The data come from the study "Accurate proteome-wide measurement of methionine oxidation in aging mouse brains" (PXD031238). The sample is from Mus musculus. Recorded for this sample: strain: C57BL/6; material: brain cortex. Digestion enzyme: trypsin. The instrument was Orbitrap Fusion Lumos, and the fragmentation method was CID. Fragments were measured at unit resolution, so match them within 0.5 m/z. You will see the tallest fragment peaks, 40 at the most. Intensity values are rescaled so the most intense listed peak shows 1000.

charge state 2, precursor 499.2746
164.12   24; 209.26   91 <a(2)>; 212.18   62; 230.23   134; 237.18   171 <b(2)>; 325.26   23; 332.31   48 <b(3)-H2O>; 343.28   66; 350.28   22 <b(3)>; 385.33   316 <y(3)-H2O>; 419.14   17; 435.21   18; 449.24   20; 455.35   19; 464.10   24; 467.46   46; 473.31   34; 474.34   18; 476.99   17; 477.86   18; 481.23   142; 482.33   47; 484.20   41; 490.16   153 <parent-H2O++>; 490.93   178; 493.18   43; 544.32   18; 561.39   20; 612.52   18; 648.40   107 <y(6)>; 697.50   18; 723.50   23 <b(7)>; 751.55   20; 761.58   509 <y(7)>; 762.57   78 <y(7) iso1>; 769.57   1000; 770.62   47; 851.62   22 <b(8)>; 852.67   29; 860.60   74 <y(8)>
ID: HVISSAQQK (99%)
Modified residues: none | Elemental formula: C42H72N14O14 | Calculated monoisotopic mass: 996.5352 Da | Mass error: -0.6 ppm | Explained intensity: 43% | Cleavages seen: 5 of 8 | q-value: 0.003 | Protein's organism: Mus musculus | Residues the ladder does not order: S4-Q7